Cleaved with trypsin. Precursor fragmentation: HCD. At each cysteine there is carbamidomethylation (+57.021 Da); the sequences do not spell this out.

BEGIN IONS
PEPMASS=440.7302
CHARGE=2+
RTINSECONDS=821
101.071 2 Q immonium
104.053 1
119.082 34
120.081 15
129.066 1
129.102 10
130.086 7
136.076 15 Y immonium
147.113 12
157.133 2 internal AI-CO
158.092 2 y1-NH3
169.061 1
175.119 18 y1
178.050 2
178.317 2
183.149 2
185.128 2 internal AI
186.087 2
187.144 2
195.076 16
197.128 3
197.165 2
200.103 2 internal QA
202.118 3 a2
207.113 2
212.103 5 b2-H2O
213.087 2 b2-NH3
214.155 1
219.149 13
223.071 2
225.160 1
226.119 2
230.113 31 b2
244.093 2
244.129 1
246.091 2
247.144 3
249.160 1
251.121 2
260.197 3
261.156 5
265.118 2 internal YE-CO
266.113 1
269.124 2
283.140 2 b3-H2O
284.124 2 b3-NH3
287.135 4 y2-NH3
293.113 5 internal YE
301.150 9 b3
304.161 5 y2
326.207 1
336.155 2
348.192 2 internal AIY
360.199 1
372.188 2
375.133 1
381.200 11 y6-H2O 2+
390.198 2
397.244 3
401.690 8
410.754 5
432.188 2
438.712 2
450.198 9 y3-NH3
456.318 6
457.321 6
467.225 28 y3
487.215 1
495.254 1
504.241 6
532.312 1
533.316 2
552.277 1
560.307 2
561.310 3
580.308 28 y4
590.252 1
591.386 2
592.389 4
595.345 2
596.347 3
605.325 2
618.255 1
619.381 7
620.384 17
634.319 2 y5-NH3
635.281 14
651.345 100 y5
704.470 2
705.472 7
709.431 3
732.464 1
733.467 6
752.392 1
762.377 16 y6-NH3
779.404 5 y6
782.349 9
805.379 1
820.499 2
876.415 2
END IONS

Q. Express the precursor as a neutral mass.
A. The m/z less the proton mass (1.00728), all multiplied by 2, is 879.446 Da.

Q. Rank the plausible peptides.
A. TQAIYER
Confidence in the match: 98%

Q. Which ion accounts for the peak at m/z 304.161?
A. m/z: 304.161 | Ion: y2 | Description: the last 2 residues (ER), charge 1+

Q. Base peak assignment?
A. That's y5 at m/z 651.345, in other words the last 5 residues (AIYER), charge 1+.

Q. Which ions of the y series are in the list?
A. y1, y2, y3, y4, y5 and y6.